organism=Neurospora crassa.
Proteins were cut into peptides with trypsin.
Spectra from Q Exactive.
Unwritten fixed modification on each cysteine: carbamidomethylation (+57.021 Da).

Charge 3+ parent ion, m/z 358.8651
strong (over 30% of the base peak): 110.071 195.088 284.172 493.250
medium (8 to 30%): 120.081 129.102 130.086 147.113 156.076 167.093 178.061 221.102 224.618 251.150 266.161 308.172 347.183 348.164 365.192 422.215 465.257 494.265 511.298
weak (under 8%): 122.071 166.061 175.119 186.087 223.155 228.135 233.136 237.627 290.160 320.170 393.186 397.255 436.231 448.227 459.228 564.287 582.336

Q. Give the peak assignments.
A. y1 +K = 147.113, y2 +H = 284.172, y3 +L = 397.255, y4 +N = 511.298, y5 +A = 582.336, b2 +GH = 195.088, b3 +L = 308.172, b4 +N = 422.215, b5 +A = 493.250, b6 +A = 564.287, y1-H2O = 129.102, y1-NH3 = 130.086, y2-H2O = 266.161, b3-H2O = 290.160, a2 = 167.093, a5 = 465.257, int NA = 186.087, int HL-CO = 223.155, int LN = 228.135, int HL = 251.150, int HLN = 365.192, int HLNA = 436.231, H immonium = 110.071

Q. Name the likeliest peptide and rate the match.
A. GHLNAANLHK (confidence 0.99)